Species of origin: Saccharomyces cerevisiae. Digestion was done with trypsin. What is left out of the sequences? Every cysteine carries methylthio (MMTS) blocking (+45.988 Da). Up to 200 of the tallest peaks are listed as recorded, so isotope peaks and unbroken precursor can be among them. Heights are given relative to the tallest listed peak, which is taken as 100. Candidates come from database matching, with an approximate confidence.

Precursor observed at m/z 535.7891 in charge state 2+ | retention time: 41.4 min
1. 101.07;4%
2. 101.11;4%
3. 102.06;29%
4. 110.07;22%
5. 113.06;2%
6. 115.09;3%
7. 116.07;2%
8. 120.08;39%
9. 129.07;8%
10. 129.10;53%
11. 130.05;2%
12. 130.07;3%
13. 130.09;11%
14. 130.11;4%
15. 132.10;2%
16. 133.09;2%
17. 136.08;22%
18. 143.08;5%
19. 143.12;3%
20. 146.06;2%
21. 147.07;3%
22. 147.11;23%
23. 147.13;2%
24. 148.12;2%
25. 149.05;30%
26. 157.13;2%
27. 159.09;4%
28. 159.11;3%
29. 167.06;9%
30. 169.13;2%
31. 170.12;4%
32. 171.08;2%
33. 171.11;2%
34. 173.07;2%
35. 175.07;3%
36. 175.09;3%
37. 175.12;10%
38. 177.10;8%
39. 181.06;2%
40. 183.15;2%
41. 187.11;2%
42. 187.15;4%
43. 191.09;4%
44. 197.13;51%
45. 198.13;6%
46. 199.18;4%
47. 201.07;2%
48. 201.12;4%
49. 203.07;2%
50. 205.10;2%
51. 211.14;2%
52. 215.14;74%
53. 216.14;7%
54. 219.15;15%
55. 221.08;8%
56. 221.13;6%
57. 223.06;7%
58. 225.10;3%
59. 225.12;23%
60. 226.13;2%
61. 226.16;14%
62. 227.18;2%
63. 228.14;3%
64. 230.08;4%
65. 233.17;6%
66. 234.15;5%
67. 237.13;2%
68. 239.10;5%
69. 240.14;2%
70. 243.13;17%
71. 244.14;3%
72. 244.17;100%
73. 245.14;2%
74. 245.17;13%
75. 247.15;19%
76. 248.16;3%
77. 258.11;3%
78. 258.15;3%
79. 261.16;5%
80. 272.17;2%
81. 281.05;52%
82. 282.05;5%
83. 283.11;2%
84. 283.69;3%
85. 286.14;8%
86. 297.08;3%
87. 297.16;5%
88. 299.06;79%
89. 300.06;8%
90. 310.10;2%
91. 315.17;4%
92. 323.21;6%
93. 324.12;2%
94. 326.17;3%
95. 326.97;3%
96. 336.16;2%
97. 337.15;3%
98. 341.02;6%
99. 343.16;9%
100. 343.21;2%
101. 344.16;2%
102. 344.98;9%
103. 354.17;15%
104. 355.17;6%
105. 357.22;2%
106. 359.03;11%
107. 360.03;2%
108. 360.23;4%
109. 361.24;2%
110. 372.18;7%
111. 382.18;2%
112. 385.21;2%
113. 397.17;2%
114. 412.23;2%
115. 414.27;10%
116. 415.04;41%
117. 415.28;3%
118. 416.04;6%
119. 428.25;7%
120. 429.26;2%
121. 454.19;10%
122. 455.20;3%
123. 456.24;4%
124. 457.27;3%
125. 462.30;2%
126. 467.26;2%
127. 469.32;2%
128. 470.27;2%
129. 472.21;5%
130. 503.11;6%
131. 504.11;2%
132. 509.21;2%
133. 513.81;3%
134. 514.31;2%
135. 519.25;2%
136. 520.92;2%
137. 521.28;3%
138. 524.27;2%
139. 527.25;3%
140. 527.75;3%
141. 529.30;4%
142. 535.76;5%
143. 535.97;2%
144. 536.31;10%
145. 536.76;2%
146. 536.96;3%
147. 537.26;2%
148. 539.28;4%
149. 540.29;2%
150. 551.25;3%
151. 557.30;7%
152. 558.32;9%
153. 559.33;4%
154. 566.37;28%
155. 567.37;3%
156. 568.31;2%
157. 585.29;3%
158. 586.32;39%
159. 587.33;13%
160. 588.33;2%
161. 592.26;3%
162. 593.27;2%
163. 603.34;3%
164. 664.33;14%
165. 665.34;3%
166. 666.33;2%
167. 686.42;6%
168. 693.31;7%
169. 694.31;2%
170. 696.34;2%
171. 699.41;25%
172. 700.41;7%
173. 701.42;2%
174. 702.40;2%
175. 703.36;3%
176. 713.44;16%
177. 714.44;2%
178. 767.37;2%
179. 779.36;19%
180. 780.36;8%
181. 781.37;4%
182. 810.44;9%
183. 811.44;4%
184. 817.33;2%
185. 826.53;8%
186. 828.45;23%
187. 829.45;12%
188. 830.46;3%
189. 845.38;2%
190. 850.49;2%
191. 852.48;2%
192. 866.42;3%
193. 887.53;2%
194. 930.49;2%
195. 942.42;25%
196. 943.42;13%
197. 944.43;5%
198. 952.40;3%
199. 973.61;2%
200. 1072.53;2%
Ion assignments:
m/z 147.11: y1 +K
m/z 566.37: y4 +KYK
m/z 283.69: y4(2+)
m/z 828.45: y6 +CL
m/z 243.13: b2 +EI
m/z 129.10: y1-H2O
m/z 130.09: y1-NH3
m/z 225.12: b2-H2O
m/z 779.36: b6-NH3
m/z 102.06: a1
m/z 215.14: a2
m/z 101.11: imm(K)
m/z 136.08: imm(Y)
m/z 148.12: y1+i
m/z 216.14: a2+i
m/z 226.13: b2-H2O+i
m/z 244.14: b2+i
m/z 567.37: y4+i
m/z 780.36: b6-NH3+i
m/z 781.37: b6-NH3+2i
m/z 829.45: y6+i
m/z 830.46: y6+2i
Peptide: EICLKYKK
How sure: medium
Competing matches: none close
Measured neutral mass: 1069.564 Da